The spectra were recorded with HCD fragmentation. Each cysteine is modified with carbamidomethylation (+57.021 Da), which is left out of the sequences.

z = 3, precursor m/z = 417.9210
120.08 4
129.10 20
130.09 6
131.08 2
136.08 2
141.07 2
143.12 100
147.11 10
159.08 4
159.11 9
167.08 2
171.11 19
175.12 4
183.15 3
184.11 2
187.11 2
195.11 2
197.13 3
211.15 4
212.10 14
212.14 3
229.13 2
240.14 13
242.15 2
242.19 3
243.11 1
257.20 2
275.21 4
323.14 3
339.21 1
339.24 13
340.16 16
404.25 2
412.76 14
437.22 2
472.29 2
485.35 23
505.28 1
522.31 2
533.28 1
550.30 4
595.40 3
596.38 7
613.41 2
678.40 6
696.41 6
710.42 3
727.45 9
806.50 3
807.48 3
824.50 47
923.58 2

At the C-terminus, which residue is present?
That is lysine (K).

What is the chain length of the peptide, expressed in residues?
Number of residues: 12.

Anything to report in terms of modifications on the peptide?
Nope.

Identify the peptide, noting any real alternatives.
GIASVPNQPLKK - high

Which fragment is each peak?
{"a2": 143.12, "y7": 824.50, "y4": 485.35, "y1-H2O": 129.10, "b2": 171.11, "int(PNQ)": 340.16, "int(PN)": 212.10, "y7^2": 412.76, "int(PLK)": 339.24, "y1": 147.11, "int(SV-CO)": 159.11, "y6": 727.45, "y5-NH3": 596.38, "y1-NH3": 130.09, "int(PNQPLK)": 678.40, "int(PL)": 211.15, "y2": 275.21, "int(AS)": 159.08, "int(PNQPL)": 550.30, "y7-NH3": 807.48, "int(LK)": 242.19, "int(PL-CO)": 183.15, "y6-NH3": 710.42, "int(VP)": 197.13, "int(AS-CO)": 131.08, "y7-NH3^2": 404.25, "b3": 242.15, "int(PN-CO)": 184.11, "y2-H2O": 257.20, "int(AS-H2O)": 141.07, "int(SV)": 187.11, "y8": 923.58, "y5": 613.41, "int(NQ)": 243.11, "int(QPL)": 339.21}

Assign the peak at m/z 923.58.
The ion at m/z 923.58 is y8, corresponding to the last 8 residues (VPNQPLKK), charge 1+.

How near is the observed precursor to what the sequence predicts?
Theory gives m/z 417.9188; the error is then +5.2 ppm.

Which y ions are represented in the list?
y1, y2, y4, y5, y6, y7 and y8.